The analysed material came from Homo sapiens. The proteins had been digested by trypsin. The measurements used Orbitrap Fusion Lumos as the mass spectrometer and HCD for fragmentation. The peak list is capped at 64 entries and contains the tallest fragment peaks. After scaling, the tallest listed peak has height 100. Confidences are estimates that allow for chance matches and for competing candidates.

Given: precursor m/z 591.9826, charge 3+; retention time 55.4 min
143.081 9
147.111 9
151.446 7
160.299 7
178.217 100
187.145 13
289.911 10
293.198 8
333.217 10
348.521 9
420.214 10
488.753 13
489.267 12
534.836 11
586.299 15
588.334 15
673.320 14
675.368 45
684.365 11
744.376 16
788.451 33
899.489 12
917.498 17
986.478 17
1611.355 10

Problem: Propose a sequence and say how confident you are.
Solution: AAGK(+114.04)SGSALELSVENVK
Probability correct: 0.99

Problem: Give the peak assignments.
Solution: 143.08 b2; 147.11 y1; 420.21 b9-H2O²⁺; 489.27 y4; 586.30 b6; 588.33 y5; 673.32 b7; 675.37 y6; 744.38 b8; 788.45 y7; 899.49 y8-H2O; 917.50 y8; 986.48 b10

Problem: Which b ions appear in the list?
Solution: b2, b6, b7, b8 and b10.

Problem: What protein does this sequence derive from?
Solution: Protein phosphatase 1B (PPM1B, O75688), residues 87 to 103.